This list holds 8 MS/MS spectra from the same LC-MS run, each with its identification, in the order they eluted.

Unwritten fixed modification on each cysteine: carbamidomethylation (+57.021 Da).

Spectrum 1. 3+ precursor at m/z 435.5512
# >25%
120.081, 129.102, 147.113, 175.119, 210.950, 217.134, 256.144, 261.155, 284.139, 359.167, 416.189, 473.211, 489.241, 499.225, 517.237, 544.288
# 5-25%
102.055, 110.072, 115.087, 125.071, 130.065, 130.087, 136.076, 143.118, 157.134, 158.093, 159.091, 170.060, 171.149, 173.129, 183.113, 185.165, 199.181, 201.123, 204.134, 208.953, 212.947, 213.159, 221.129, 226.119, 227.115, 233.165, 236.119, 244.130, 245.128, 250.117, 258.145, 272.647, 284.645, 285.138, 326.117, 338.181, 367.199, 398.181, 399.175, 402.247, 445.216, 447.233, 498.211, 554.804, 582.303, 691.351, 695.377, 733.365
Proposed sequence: RSDGTPFPWNK (confident, 99%)
Theoretical neutral mass: 1303.6309 Da
Backbone bonds with an ion: 8 of 10
From protein: Endoplasmic reticulum aminopeptidase 1 (ERAP1, Q9NZ08)
Fragment annotation: 147.113 -> y1; 261.155 -> y2; 447.233 -> y3; 544.288 -> y4; 272.647 -> y4(2+); 691.351 -> y5; 359.167 -> b3; 416.189 -> b4; 517.237 -> b5; 129.102 -> y1-H2O; 130.087 -> y1-NH3; 244.130 -> y2-NH3; 227.115 -> b2-NH3; 398.181 -> b4-H2O; 499.225 -> b5-H2O; 250.117 -> b5-H2O(2+); 489.241 -> a5; 217.134 -> internal PF-CO; 245.128 -> internal PF; 256.144 -> internal PW-CO; 284.139 -> internal PW; 120.081 -> imm. F; 159.091 -> imm. W

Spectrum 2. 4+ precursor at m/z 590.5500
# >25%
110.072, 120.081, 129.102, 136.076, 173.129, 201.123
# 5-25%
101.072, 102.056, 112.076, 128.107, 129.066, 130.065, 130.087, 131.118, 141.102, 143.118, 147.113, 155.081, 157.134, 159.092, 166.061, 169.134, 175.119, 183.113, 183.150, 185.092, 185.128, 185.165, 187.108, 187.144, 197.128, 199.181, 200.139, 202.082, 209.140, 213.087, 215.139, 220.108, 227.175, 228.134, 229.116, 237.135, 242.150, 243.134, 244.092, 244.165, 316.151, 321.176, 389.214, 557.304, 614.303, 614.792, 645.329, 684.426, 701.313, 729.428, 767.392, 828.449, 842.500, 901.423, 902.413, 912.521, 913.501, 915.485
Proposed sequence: SLDLKDNDVIQDSSSALHVSSK as its M+1 isotope (fairly confident, 90%)
Theoretical neutral mass: 2357.1710 Da
Backbone bonds with an ion: 8 of 21
From protein: Zinc finger FYVE domain-containing protein 16 (ZFYVE16, Q7Z3T8)
Fragment annotation: 147.113 -> y1; 321.176 -> y3; 557.304 -> y5; 828.449 -> y8; 915.485 -> y9; 201.123 -> b2; 316.151 -> b3; 901.423 -> b8; 129.102 -> y1-H2O; 130.087 -> y1-NH3; 614.303 -> y12-H2O(2+); 614.792 -> y12-NH3(2+); 183.113 -> b2-H2O; 173.129 -> a2; 101.072 -> imm. Q; 110.072 -> imm. H

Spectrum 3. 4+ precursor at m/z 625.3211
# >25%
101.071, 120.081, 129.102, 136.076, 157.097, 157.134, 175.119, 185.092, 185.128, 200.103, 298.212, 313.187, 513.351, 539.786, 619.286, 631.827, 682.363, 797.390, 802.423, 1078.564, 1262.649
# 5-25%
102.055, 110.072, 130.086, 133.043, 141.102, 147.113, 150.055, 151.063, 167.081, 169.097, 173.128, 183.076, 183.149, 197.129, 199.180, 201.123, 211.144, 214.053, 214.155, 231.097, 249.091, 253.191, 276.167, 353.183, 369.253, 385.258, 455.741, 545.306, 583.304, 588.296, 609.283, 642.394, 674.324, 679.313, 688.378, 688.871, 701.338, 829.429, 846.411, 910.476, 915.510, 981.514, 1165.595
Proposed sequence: TM[Oxidation]GCIRVDKITEYLCEPLRK (fairly confident, 90%)
Theoretical neutral mass: 2497.2491 Da
Backbone bonds with an ion: 7 of 19
Fragment annotation: 147.113 -> y1; 513.351 -> y4; 642.394 -> y5; 802.423 -> y6; 915.510 -> y7; 1078.564 -> y8; 539.786 -> y8(2+); 249.091 -> b2; 129.102 -> y1-H2O; 130.086 -> y1-NH3; 313.187 -> y5-NH3(2+); 185.092 -> b2-CH4SO; 102.055 -> imm. E; 133.043 -> imm. C(cam); 136.076 -> imm. Y

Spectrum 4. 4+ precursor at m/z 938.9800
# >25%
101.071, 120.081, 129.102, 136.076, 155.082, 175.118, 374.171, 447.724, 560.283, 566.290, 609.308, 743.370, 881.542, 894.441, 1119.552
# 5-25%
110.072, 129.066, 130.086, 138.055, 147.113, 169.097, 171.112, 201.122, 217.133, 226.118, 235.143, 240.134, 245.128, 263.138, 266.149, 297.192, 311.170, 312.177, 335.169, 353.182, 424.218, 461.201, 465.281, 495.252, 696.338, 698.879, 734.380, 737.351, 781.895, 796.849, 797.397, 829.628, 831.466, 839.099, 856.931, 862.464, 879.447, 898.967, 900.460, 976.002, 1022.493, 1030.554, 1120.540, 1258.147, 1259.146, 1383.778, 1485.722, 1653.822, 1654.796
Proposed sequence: LSQPFESYITAPPGTAAAPAKPAPPATPGAPTSPAEHR as its M+1 isotope (fairly confident, 85%) / LSQ[Deamidated]PFESYITAPPGTAAAPAKPAPPATPGAPTSPAEHR (doubtful, 5%)
Theoretical neutral mass: 3750.9006 Da
Backbone bonds with an ion: 12 of 37
From protein: Distal membrane-arm assembly complex protein 1 (DMAC1, Q96GE9)
Fragment annotation under the best match: 175.118 -> y1; 312.177 -> y2; 609.308 -> y5; 696.338 -> y6; 797.397 -> y7; 894.441 -> y8; 447.724 -> y8(2+); 1022.493 -> y10; 1119.552 -> y11; 560.283 -> y11(2+); 1485.722 -> y15; 743.370 -> y15(2+); 1653.822 -> y17; 1258.147 -> y27(2+); 839.099 -> y27(3+); 201.122 -> b2; 311.170 -> b3-H2O; 129.066 -> internal GA; 155.082 -> internal PG; 169.097 -> internal AP; 217.133 -> internal PF-CO; 226.118 -> internal QP; 240.134 -> internal AAP; 245.128 -> internal PF; 266.149 -> internal APP; 297.192 -> internal PAK; 353.182 -> internal PPGT; 374.171 -> internal PFE; 424.218 -> internal PPGTA; 461.201 -> internal PFES; 465.281 -> internal PAKPA; 495.252 -> internal PPGTAA; 737.351 -> internal PFESYI; 101.071 -> imm. Q; 110.072 -> imm. H; 120.081 -> imm. F; 136.076 -> imm. Y

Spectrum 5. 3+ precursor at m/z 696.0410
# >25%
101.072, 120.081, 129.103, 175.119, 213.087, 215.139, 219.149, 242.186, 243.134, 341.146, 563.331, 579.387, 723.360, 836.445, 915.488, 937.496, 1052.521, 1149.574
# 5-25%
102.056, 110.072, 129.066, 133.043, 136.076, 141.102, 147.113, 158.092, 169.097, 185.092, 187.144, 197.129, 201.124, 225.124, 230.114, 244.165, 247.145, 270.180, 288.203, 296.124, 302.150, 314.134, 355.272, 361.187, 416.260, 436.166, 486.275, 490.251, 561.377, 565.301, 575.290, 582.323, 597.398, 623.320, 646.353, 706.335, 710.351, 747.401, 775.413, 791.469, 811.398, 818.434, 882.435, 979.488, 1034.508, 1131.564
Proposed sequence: EIIKIPDQPDTLCFQIR (confident, 99%)
Theoretical neutral mass: 2085.0929 Da
Backbone bonds with an ion: 11 of 16
From protein: Phosphatidylinositol 3,4,5-trisphosphate-dependent Rac exchanger 1 protein (PREX1, Q8TCU6)
Fragment annotation: 175.119 -> y1; 288.203 -> y2; 416.260 -> y3; 563.331 -> y4; 723.360 -> y5; 836.445 -> y6; 937.496 -> y7; 1052.521 -> y8; 1149.574 -> y9; 575.290 -> y9(2+); 243.134 -> b2; 597.398 -> b5; 158.092 -> y1-NH3; 706.335 -> y5-NH3; 1034.508 -> y8-H2O; 1131.564 -> y9-H2O; 225.124 -> b2-H2O; 579.387 -> b5-H2O; 791.469 -> b7-H2O; 102.056 -> a1; 215.139 -> a2; 185.092 -> internal PD-CO; 213.087 -> internal PD; 242.186 -> internal IK; 296.124 -> internal PDT-H2O; 314.134 -> internal PDT; 341.146 -> internal PDQ; 355.272 -> internal IIK; 436.166 -> internal CFQ; 101.072 -> imm. Q; 120.081 -> imm. F; 133.043 -> imm. C(cam)

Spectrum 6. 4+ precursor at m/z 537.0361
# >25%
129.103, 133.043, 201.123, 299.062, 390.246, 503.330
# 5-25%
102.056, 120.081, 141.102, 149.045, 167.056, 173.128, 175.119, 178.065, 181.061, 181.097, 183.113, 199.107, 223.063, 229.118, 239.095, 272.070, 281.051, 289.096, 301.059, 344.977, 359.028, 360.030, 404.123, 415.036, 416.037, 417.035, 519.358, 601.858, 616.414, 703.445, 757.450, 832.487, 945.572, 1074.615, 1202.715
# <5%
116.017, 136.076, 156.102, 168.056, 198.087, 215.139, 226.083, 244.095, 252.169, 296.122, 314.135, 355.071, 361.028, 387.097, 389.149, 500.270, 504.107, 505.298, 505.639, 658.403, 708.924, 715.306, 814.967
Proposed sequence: DLCQDPTIKELESIISKR (confident, 99%)
Theoretical neutral mass: 2144.1147 Da
Backbone bonds with an ion: 15 of 17
From protein: ADP-ribosyl cyclase/cyclic ADP-ribose hydrolase 1 (CD38, P28907)
Fragment annotation: 175.119 -> y1; 390.246 -> y3; 503.330 -> y4; 252.169 -> y4(2+); 616.414 -> y5; 703.445 -> y6; 832.487 -> y7; 945.572 -> y8; 1074.615 -> y9; 1202.715 -> y10; 601.858 -> y10(2+); 658.403 -> y11(2+); 708.924 -> y12(2+); 757.450 -> y13(2+); 505.298 -> y13(3+); 814.967 -> y14(2+); 229.118 -> b2; 389.149 -> b3; 201.123 -> a2; 181.097 -> internal PT-H2O; 199.107 -> internal PT; 215.139 -> internal TI; 289.096 -> internal CQ; 296.122 -> internal DPT-H2O; 314.135 -> internal DPT; 404.123 -> internal CQD; 500.270 -> internal KELE; 102.056 -> imm. E; 133.043 -> imm. C(cam)

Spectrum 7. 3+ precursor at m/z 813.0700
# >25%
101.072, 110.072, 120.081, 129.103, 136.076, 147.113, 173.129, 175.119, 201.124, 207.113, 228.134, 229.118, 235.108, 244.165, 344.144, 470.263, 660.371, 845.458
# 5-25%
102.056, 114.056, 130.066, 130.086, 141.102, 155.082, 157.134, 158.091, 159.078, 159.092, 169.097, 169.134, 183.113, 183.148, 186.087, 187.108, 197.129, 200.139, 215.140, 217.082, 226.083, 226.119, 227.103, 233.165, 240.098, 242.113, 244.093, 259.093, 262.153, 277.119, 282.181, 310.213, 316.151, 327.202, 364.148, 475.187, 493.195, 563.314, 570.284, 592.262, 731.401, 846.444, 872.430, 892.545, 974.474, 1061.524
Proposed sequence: SFEEVINLVDQTSENAPTTVSR as its M+1 isotope (fairly confident, 90%)
Theoretical neutral mass: 2435.1816 Da
Backbone bonds with an ion: 11 of 21
From protein: Serine/threonine-protein kinase/endoribonuclease IRE1 (ERN1, O75460)
Fragment annotation: 175.119 -> y1; 262.153 -> y2; 563.314 -> y5; 660.371 -> y6; 731.401 -> y7; 845.458 -> y8; 1061.524 -> y10; 235.108 -> b2; 364.148 -> b3; 493.195 -> b4; 592.262 -> b5; 158.091 -> y1-NH3; 475.187 -> b4-H2O; 207.113 -> a2; 327.202 -> internal VIN; 101.072 -> imm. Q; 102.056 -> imm. E; 120.081 -> imm. F

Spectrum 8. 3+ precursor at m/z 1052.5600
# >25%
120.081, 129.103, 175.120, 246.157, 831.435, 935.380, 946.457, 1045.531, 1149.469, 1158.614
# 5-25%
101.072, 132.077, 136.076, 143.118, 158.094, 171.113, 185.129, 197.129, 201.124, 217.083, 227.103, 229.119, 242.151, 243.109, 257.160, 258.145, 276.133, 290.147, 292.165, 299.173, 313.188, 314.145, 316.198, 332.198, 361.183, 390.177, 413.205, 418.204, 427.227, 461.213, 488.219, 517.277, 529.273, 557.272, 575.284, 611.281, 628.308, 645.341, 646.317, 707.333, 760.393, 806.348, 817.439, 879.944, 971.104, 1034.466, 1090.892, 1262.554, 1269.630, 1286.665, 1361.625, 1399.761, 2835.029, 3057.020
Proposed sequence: LANQFAIYKPVTDFFLQLVDAGKVDDAR as its M+1 isotope (fairly confident, 90%)
Theoretical neutral mass: 3153.6499 Da
Backbone bonds with an ion: 15 of 27
From protein: Leucine-rich PPR motif-containing protein, mitochondrial (LRPPRC, P42704)
Fragment annotation: 175.120 -> y1; 246.157 -> y2; 361.183 -> y3; 575.284 -> y5; 760.393 -> y7; 831.435 -> y8; 946.457 -> y9; 1045.531 -> y10; 1158.614 -> y11; 1286.665 -> y12; 1399.761 -> y13; 185.129 -> b2; 299.173 -> b3; 427.227 -> b4; 645.341 -> b6; 158.094 -> y1-NH3; 1269.630 -> y12-NH3; 557.272 -> b5-NH3; 628.308 -> b6-NH3; 197.129 -> internal PV; 201.124 -> internal VT; 217.083 -> internal TD; 242.151 -> internal LQ; 243.109 -> internal NQ; 257.160 -> internal AGK; 276.133 -> internal QF; 292.165 -> internal YK; 314.145 -> internal ANQ; 332.198 -> internal FAI; 390.177 -> internal NQF; 413.205 -> internal PVTD; 461.213 -> internal ANQF; 101.072 -> imm. Q; 120.081 -> imm. F; 136.076 -> imm. Y

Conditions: Biological source: Homo sapiens. Sample details: material: peripheral blood mononuclear cells; treatment: untreated control; extract: cytoplasmic proteins; method: LC-MS/MS, Q Exactive. Protease: trypsin. Precursors were fragmented using HCD.